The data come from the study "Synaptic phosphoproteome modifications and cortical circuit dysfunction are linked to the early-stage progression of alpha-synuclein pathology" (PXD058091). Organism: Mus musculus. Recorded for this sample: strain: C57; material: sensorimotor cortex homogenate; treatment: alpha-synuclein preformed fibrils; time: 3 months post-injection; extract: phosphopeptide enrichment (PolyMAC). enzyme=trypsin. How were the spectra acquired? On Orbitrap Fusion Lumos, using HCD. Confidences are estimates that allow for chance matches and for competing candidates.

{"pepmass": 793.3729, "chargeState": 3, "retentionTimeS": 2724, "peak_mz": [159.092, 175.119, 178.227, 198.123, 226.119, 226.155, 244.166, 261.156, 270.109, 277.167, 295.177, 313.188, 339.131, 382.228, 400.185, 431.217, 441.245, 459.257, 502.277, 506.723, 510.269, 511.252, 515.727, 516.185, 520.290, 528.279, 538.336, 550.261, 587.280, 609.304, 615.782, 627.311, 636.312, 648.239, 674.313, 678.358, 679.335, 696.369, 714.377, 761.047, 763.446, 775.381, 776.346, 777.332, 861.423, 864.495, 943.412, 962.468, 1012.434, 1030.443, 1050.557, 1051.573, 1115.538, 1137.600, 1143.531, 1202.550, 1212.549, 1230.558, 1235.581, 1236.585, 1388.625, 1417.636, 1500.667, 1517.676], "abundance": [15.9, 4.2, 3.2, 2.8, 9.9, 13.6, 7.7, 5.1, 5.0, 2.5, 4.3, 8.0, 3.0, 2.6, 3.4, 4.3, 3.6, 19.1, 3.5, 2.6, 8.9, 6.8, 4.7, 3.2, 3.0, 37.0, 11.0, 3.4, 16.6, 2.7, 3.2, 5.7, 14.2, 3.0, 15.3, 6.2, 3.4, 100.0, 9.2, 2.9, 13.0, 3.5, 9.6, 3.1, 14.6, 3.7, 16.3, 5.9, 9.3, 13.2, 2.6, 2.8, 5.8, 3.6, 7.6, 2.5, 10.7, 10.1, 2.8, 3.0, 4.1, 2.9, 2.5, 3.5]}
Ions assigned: 244.166 [y2 +PK]; 636.312 [y5 +PKS[Phospho]]; 861.423 [y7 +PQ]; 431.217 [y7 2+]; 962.468 [y8 +T]; 1235.581 [y10 +SW]; 587.280 [b5]; 674.313 [b6 +S]; 943.412 [b9 +PGD]; 1030.443 [b10 +S]; 515.727 [b10 2+]; 1143.531 [b11 +L]; 1230.558 [b12 +S]; 615.782 [b12 2+]; 1517.676 [b14 +WT]; 226.155 [y2-H2O]; 313.188 [y3-H3PO4]; 538.336 [y5-H3PO4]; 763.446 [y7-H3PO4]; 382.228 [y7-H3PO4 2+]; 864.495 [y8-H3PO4]; 1137.600 [y10-H3PO4]; 1012.434 [b10-H2O]; 506.723 [b10-H2O 2+]; 1212.549 [b12-H2O]; 1500.667 [b14-NH3]; 1115.538 [a11]; 198.123 [int PQ-CO]; 226.119 [int PQ]; 270.109 [int PGD]; 159.092 [W immonium]; 1236.585 [y10 M+1]
Proposed peptides:
1) RSEVDSPGDSLSWTPQPKS[Phospho]PK: 99%
Elemental formula: C99H157N28O38P | Calculated monoisotopic mass: 2377.0951 Da | Mass error: +0.7 ppm | Explained intensity: 49% | Bonds covered: 10 of 20